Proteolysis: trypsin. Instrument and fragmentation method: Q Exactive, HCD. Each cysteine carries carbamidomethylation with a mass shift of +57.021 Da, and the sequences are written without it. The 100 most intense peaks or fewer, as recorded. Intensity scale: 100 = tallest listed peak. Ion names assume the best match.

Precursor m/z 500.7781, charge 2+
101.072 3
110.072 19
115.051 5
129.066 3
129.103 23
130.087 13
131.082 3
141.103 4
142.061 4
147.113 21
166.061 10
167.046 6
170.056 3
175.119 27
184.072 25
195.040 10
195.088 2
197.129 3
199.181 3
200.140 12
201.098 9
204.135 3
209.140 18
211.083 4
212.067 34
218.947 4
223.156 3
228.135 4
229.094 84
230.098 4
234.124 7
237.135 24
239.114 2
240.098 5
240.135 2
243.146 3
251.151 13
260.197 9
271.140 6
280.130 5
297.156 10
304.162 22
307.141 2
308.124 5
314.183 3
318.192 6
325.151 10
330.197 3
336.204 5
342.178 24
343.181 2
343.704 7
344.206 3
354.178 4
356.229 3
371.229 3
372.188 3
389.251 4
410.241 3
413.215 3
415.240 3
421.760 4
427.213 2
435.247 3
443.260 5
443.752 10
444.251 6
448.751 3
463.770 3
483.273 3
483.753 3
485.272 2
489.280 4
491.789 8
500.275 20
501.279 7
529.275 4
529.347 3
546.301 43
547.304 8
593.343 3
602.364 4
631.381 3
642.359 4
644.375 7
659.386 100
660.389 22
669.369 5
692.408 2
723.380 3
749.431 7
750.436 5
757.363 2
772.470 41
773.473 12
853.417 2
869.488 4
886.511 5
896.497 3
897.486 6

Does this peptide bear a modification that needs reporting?
Yes, the peptide bears a diglycine remnant of ubiquitin on K5.

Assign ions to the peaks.
y1 (175.12), int NI-CO (200.14), a2 (201.10), b2-H2O (211.08), b2-NH3 (212.07), int NI (228.14), b2 (229.09), b2 isotope (230.10), y2 (304.16), a3 (314.18), b3-NH3 (325.15), y4++ (330.20), b3 (342.18), b3 isotope (343.18), int K(gg)E-H2O (354.18), int LK(gg) (356.23), int K(gg)E (372.19), y6-NH3++ (435.25), int LK(gg)E (485.27), y3-NH3 (529.28), y3 (546.30), y3 isotope (547.30), y4-NH3 (642.36), y4 (659.39), y4 isotope (660.39), y5 (772.47), y5 isotope (773.47), y6-NH3 (869.49), y6 (886.51)

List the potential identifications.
{"NNILK(gg)ER": "probable"}

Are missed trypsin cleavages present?
Count: 0.